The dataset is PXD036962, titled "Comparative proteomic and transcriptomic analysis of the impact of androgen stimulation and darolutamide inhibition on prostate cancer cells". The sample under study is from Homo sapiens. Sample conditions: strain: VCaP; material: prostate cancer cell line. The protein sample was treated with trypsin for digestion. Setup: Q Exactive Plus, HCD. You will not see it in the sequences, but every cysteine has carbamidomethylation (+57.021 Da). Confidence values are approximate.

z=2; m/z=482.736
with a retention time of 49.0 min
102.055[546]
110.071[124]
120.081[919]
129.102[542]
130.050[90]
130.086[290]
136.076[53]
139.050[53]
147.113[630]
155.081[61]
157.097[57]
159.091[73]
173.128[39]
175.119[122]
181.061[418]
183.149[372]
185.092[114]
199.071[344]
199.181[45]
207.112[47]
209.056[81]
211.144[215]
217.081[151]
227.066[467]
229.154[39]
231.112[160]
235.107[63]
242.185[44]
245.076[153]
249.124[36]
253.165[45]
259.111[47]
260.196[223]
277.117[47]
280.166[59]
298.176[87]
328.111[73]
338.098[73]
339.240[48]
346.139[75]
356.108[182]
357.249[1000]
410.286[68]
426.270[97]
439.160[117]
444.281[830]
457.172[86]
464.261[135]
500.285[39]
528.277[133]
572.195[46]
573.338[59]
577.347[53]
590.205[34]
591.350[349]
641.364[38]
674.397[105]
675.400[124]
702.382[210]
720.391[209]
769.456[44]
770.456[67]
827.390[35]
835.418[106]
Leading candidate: EDEFSPLK
Certainty: 0.99
Theoretical neutral mass: 963.4549 Da
Matched intensity: 72%
Bonds covered: 7 of 7
Protein: UDP-N-acetylhexosamine pyrophosphorylase (UAP1, Q16222)
Residues: 400-407
Species: Homo sapiens
Neutral mass: 963.457 Da
Annotation: y1 at 147.113, y2 at 260.196, y3 at 357.249, y4 at 444.281, y5 at 591.350, y6 at 720.391, y7 at 835.418, b2 at 245.076, y1-H2O at 129.102, y1-NH3 at 130.086, y2-H2O at 242.185, y3-H2O at 339.240, y4-H2O at 426.270, y5-H2O at 573.338, y6-H2O at 702.382, b2-H2O at 227.066, b3-H2O at 356.108, b5-H2O at 590.205, a1 at 102.055, a2 at 217.081, SP-CO internal at 157.097, PL-CO internal at 183.149, SP internal at 185.092, FS-CO internal at 207.112, PL internal at 211.144, FS internal at 235.107, EF-CO internal at 249.124, EF internal at 277.117, SPL-H2O internal at 280.166, SPL internal at 298.176, immonium F at 120.081
Probably mixed in: LREELKPIAFAR, 3+, precursor 481.62. Ions: y1 at 175.119, y4 at 464.261, b4 at 528.277, y5 at 577.347, b5 at 641.364, y6 at 674.397, b6 at 769.456